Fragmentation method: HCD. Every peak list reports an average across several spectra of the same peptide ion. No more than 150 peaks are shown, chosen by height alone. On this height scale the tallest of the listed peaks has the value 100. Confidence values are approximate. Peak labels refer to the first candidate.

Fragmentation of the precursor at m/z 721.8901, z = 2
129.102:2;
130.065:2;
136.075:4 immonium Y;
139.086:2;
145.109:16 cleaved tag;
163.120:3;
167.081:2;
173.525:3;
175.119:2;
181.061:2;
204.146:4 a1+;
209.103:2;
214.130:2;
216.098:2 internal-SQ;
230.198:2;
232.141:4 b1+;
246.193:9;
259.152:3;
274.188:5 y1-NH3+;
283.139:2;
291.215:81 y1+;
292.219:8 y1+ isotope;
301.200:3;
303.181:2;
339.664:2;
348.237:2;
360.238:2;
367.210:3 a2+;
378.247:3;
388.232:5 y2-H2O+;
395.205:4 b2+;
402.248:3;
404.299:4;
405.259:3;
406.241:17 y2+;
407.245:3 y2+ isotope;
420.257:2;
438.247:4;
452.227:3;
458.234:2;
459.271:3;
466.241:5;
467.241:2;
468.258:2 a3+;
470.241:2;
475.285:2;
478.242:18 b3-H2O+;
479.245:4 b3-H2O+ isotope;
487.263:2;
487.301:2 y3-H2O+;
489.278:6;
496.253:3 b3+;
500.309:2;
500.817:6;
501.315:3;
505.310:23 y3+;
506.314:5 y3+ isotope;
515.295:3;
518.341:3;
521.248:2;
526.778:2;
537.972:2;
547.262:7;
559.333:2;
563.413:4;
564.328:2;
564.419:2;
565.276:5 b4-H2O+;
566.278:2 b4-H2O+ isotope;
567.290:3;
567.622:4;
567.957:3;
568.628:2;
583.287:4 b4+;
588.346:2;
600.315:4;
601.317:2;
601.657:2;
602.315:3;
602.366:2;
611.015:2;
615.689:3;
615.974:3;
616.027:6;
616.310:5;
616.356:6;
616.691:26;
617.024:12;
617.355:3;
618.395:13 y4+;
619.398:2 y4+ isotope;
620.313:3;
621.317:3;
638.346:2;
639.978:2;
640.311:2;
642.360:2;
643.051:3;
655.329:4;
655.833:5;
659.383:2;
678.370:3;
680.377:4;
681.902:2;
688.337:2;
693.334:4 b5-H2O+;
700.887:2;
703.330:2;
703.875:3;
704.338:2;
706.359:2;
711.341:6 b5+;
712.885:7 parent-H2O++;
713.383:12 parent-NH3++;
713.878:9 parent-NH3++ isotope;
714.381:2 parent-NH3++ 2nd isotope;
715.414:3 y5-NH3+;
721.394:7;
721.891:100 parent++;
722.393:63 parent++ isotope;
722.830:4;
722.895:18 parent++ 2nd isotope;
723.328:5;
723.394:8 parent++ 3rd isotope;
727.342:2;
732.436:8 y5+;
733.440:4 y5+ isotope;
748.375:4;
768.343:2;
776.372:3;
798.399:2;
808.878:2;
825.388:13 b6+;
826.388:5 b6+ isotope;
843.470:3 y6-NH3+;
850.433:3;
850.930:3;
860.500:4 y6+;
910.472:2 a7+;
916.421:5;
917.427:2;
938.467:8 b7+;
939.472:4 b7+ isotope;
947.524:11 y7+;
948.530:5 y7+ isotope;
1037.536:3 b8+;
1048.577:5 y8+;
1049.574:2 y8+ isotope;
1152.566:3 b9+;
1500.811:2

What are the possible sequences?
[+144.1021]-SYTSQNIVDK[+144.1021]
Reliability: 0.99
Other contenders: none found

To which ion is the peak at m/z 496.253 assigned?
The ion b3+ gives the peak at m/z 496.253; it corresponds to the first 3 residues (SYT), charge 1+.

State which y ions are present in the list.
y1, y2, y3, y4, y5, y6, y7 and y8.

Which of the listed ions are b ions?
b1, b2, b3, b4, b5, b6, b7, b8 and b9.